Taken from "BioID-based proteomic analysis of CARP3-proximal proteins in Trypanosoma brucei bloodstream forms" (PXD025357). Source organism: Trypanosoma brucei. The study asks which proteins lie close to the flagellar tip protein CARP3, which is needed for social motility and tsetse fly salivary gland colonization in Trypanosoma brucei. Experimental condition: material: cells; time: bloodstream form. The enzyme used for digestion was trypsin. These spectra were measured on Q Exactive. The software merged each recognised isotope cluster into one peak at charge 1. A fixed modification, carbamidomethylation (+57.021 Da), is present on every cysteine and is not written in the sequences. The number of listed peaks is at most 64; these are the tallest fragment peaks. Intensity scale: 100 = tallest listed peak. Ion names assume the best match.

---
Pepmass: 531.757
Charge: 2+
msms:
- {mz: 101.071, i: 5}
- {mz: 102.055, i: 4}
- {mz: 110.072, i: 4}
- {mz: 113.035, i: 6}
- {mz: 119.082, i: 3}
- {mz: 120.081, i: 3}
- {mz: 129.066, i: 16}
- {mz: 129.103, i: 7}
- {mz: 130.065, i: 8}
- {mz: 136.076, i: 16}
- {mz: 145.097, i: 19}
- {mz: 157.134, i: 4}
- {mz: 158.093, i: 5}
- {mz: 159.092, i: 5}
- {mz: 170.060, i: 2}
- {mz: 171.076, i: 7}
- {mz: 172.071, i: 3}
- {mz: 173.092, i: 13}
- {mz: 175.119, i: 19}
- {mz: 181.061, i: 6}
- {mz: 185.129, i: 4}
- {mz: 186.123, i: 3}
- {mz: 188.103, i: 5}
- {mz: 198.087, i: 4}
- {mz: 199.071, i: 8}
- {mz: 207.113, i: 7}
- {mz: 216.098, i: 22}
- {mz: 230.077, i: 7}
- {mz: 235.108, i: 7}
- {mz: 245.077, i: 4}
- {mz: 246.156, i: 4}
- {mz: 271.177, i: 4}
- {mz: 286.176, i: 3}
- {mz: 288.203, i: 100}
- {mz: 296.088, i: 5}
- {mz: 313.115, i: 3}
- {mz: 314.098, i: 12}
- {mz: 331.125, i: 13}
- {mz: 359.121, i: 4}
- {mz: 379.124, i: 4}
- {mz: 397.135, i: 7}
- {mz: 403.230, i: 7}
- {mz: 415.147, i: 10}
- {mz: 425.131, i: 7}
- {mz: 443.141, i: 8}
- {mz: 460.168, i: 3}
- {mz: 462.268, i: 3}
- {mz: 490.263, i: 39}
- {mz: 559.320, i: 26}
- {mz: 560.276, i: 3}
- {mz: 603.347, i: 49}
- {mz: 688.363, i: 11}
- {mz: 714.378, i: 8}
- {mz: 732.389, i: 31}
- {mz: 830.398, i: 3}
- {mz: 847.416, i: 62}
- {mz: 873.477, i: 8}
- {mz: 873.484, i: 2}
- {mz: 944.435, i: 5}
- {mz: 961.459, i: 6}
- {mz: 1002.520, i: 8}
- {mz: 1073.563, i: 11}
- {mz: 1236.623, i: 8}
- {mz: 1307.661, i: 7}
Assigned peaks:
y(1) +R 175.119
y(2) +L 288.203
y(3) +D 403.230
y(4) +S 490.263
y(5) +L 603.347
y(6) +E 732.389
y(7) +D 847.416
y(8) +N 961.459
b(2) +TN 216.098
b(3) +D 331.125
b(4) +E 460.168
y(1)-NH3 158.093
y(2)-NH3 271.177
y(6)-H2O 714.378
y(7)-NH3 830.398
y(8)-NH3 944.435
b(2)-H2O 198.087
b(2)-NH3 199.071
b(3)-H2O 313.115
b(3)-NH3 314.098
b(4)-NH3 443.141
a(2) 188.103
internal ND 230.077
internal DE 245.077
internal NDE 359.121
imm E 102.055
ID: TNDELSDLR [0.99]
Molecular formula: C42H71N13O19
Theoretical neutral mass: 1061.4989 Da
Share of listed intensity explained: 61%
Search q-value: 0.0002
Precursor neutral mass: 1061.499 Da
Residues whose order the peaks leave open: none